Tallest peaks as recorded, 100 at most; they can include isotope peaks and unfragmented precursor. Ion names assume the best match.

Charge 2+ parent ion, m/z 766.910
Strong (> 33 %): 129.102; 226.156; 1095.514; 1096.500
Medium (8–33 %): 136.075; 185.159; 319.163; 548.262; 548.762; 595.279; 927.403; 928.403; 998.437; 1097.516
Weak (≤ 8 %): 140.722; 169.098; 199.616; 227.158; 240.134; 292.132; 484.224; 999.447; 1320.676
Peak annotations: y1-H2O 129.10, int(PAA) 240.13, y3 319.16, y10²⁺ 548.26, y10²⁺+i 548.76, y5 595.28, y10 1095.51, y12 1320.68
Leading candidate: VLPKPAAFNFEGDK (highly likely, 90%)
PTMs: none
Explained intensity: 50%
Cleavages seen: 4 of 13
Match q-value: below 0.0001
Neutral mass: 1531.805 Da
Order taken from the database: V1-L2, P3-K4, P5-N9, F10-E11, G12-K14

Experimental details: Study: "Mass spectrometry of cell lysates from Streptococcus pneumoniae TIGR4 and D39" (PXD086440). Organisms in this study: Streptococcus pneumoniae TIGR4 and Streptococcus pneumoniae D39. The digestion used trypsin. Note that the instrument was Q Exactive HF.